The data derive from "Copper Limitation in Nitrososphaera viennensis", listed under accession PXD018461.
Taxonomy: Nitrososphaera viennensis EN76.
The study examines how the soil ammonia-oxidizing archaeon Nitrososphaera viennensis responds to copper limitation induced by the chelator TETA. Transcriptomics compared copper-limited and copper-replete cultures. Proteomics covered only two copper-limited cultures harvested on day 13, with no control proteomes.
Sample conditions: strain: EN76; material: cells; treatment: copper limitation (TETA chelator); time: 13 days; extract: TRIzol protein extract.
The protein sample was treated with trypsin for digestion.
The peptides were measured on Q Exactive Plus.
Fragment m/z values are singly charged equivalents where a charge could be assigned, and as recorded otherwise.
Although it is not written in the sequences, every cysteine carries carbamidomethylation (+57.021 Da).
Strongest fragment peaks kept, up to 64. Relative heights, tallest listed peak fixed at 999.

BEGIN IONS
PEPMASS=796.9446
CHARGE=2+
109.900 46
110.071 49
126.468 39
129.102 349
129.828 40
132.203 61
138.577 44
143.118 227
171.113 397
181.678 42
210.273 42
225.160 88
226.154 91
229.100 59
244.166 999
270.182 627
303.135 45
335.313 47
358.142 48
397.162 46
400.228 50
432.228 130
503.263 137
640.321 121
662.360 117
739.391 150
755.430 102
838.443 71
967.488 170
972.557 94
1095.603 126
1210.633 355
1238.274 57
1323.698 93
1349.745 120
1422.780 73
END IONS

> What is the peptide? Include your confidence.
* GIVLDKEVVHAGMPK, confident

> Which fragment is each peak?
244.17 -> y2, 432.23 -> y4, 503.26 -> y5, 640.32 -> y6, 739.39 -> y7, 967.49 -> y9, 1095.60 -> y10, 1210.63 -> y11, 1323.70 -> y12, 662.36 -> y12++, 1422.78 -> y13, 171.11 -> b2, 270.18 -> b3, 755.43 -> b7, 1349.75 -> b13, 129.10 -> y1-H2O, 226.15 -> y2-H2O, 143.12 -> a2, 229.10 -> MP internal, 397.16 -> HAGM internal, 110.07 -> H immonium

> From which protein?
Archaeal thermosome (ths5, A0A060HJE7), residues 223 to 237.

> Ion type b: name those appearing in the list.
b2, b3, b7 and b13.